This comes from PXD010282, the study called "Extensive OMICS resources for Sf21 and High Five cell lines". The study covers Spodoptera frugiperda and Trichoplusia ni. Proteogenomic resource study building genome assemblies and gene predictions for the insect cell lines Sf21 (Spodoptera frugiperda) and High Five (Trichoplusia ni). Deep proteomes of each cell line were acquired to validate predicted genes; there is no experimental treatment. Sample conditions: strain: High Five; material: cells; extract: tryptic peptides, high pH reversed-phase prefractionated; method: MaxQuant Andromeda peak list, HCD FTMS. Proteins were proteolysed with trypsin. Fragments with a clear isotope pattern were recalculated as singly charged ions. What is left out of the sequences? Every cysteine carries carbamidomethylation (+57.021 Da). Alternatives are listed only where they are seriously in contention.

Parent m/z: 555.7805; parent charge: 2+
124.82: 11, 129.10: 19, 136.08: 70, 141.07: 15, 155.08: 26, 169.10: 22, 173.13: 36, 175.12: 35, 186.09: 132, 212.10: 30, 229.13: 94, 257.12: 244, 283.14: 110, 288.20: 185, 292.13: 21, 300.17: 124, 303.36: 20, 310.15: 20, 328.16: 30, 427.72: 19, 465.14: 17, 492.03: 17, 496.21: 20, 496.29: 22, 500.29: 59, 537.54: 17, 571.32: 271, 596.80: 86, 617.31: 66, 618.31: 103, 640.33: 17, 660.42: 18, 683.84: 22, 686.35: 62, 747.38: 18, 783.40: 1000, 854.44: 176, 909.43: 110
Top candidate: AGGAAPDAPDLR
Reliability: firm
Chemical formula: C46H75N15O17
Precursor error: -0.1 ppm
Intensity explained: 74%
Protein match: Exocyst complex component Sec8 (LOC113495324, A0A7E5VNP9)
Position in protein: 400-411
Taxon: Trichoplusia ni
Residues the ladder does not order: A1-G3, P9-D10
Fragment ions: 169.10 [AP internal] | 175.12 [y1] | 186.09 [b3] | 229.13 [a4] | 257.12 [b4] | 288.20 [y2] | 300.17 [a5] | 310.15 [b5-H2O] | 328.16 [b5] | 427.72 [y8²⁺] | 496.21 [PDAPD internal] | 500.29 [y4] | 571.32 [y5] | 686.35 [y6] | 783.40 [y7] | 854.44 [y8]